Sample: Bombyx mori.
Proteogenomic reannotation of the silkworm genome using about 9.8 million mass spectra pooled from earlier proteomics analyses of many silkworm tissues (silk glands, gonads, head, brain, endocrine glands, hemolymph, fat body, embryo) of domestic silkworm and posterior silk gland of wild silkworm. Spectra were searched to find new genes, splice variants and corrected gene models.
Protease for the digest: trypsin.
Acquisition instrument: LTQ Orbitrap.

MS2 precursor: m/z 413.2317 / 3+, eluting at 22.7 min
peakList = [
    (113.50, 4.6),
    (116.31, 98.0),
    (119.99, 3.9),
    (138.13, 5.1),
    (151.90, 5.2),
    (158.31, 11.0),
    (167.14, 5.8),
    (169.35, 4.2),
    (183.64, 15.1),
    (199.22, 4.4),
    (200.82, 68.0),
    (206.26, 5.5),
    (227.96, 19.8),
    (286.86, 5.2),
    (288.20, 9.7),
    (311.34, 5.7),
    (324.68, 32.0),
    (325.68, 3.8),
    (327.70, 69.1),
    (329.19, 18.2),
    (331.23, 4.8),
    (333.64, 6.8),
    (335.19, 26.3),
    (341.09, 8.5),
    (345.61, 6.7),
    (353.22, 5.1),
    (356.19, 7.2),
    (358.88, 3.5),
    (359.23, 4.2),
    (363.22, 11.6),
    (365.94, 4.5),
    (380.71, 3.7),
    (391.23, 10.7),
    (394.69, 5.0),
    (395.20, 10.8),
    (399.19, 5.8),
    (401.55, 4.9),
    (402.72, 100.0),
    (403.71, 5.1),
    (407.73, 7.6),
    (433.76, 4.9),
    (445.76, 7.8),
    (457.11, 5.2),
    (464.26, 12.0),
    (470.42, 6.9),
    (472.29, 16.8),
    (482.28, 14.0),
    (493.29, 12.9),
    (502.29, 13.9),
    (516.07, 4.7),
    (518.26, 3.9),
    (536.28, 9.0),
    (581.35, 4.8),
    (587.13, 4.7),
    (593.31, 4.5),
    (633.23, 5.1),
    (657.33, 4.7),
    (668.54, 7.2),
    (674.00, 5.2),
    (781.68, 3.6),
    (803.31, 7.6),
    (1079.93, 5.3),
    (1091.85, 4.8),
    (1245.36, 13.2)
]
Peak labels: {"y4": 482.28, "y5": 581.35, "y8++": 433.76, "y9++": 502.29, "y9+++": 335.19, "y10+++": 358.88, "b6": 657.33, "y9-H2O++": 493.29}
Suggested sequence: YAHTAIVAHVR (0.90)
Modifications: none; Elemental formula: C56H88N18O14; Theoretical neutral mass: 1236.6727 Da; Error: +0.4 ppm; Bonds covered: 5 of 10; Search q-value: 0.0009; Precursor neutral mass: 1236.673 Da